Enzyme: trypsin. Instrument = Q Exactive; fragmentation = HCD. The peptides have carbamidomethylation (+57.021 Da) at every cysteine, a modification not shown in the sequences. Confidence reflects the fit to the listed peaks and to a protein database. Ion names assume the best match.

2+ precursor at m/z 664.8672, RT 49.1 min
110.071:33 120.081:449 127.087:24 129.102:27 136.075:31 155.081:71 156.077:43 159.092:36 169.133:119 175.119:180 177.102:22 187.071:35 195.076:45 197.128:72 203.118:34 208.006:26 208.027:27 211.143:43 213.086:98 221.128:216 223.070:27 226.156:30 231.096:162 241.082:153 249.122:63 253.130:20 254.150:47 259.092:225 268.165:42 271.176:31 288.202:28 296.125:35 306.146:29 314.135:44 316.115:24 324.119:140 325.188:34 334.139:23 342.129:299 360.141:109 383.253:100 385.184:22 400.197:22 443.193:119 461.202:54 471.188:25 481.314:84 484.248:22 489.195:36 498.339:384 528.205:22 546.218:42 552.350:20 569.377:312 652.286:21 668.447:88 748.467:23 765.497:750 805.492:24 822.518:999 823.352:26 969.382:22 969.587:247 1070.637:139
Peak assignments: y1 = 175.12; y2 = 288.20; y4 = 498.34; y5 = 569.38; y6 = 668.45; y7 = 765.50; y7++ = 383.25; y8 = 822.52; y9 = 969.59; y10 = 1070.64; b2 = 259.09; b3 = 360.14; y2-NH3 = 271.18; y4-NH3 = 481.31; y5-NH3 = 552.35; y7-NH3 = 748.47; y8-NH3 = 805.49; b2-H2O = 241.08; b3-H2O = 342.13; b4-H2O = 489.20; b5-H2O = 546.22; a2 = 231.10; internal GP-CO = 127.09; internal GP = 155.08; internal PV-CO = 169.13; internal PV = 197.13; internal PL = 211.14; internal TF-CO = 221.13; internal TF = 249.12; internal GPV = 254.15; internal PVA = 268.17; internal TFG = 306.15; internal GPVA = 325.19; imm. F = 120.08
Candidate: EETFGPVAPLIR, probability 0.99
Modifications: none | Explained intensity: 83% | Bond coverage: 9 of 11